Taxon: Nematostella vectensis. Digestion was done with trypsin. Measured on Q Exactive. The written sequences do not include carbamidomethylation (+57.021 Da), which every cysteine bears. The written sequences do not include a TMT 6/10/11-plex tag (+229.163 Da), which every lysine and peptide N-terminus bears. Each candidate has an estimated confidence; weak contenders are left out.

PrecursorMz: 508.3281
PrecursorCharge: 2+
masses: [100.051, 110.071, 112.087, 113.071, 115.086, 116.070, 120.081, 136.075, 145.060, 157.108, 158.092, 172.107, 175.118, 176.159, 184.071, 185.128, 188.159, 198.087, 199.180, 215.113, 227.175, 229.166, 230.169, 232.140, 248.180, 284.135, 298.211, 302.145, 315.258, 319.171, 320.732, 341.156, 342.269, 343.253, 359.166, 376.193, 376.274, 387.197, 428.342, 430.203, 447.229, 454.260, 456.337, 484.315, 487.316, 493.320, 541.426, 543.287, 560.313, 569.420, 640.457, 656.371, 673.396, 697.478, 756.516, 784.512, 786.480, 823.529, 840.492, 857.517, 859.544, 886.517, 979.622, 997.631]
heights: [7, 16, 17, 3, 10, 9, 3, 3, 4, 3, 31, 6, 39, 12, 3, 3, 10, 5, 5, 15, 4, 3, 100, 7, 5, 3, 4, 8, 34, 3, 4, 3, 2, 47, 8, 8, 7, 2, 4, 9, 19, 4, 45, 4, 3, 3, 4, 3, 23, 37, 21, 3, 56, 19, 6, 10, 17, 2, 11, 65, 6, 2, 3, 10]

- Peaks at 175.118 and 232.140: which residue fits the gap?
  The step is 57.022; glycine (G) has residue mass 57.021 and matches it.

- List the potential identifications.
  ILIAGSGR (0.99)

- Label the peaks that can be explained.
  112.09 R-NH3 immonium; 145.06 internal GS; 157.11 y_1-H2O; 158.09 y_1-NH3; 175.12 y_1; 185.13 internal IA; 199.18 internal LI-CO; 215.11 y_2-NH3; 227.18 internal LI; 230.17 intact tag; 232.14 y_2; 298.21 internal LIA; 302.15 y_3-NH3; 315.26 a_1; 319.17 y_3; 343.25 b_1; 359.17 y_4-NH3; 376.19 y_4; 428.34 a_2; 430.20 y_5-NH3; 447.23 y_5; 456.34 b_2; 541.43 a_3; 543.29 y_6-NH3; 560.31 y_6; 569.42 b_3; 640.46 b_4; 656.37 y_7-NH3; 673.40 y_7; 697.48 b_5; 756.52 a_6; 784.51 b_6; 823.53 b_7-H2O

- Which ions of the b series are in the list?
  b1, b2, b3, b4, b5 and b6.

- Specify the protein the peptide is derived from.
  Kazal-like domain-containing protein (NEMVEDRAFT_v1g107329, A7S7C5), residues 100 to 107.

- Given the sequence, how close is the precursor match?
  Taking 508.3267 as the calculated m/z, the error equals +2.7 ppm.

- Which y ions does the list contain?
  y1, y2, y3, y4, y5, y6 and y7.